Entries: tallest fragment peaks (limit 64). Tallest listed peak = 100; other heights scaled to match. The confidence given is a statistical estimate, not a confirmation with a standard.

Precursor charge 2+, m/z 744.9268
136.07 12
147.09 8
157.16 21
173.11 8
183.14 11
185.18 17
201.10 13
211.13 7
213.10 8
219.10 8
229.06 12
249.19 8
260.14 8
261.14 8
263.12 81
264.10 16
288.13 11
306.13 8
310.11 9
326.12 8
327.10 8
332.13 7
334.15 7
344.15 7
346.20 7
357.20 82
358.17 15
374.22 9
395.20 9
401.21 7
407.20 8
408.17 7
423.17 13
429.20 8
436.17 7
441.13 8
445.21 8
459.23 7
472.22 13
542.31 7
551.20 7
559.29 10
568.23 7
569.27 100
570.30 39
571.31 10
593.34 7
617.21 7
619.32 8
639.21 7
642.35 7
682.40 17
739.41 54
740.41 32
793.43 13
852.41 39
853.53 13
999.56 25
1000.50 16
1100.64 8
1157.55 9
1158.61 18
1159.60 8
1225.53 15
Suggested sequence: LAFGTFIGLPDPIK - 99%
Elemental formula: C73H113N15O18; Mass error: +0.2 ppm; From protein: GCN5-related N-acetyltransferase (Tery_3397, Q10Z26); Protein positions: 23-36; Taxon: Trichodesmium erythraeum; Neutral mass: 1487.839 Da; Residues the ladder does not order: L1-A2, P10-D11
Fragment assignments: [(147.09, "y1 +K"), (260.14, "y2 +I"), (357.20, "y3 +P"), (569.27, "y5 +PD"), (682.40, "y6 +L"), (739.41, "y7 +G"), (852.41, "y8 +I"), (999.56, "y9 +F"), (1100.64, "y10 +T"), (1157.55, "y11 +G"), (185.18, "b2 +LA"), (332.13, "b3 +F"), (619.32, "b6-H2O"), (157.16, "a2"), (472.22, "y4 or b5-H2O"), (358.17, "y3+i"), (570.30, "y5+i"), (740.41, "y7+i"), (853.53, "y8+i"), (1000.50, "y9+i")]

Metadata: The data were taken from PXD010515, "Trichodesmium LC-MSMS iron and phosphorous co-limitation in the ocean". Taxonomy: Trichodesmium erythraeum IMS101. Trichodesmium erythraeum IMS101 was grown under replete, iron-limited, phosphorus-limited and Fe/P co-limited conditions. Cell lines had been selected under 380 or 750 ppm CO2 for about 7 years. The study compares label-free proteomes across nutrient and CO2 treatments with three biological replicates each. Sample conditions: strain: IMS101. The digest was prepared with trypsin. Analysis was carried out on Orbitrap Fusion. The fragment scans are low resolution (about ±0.5 m/z).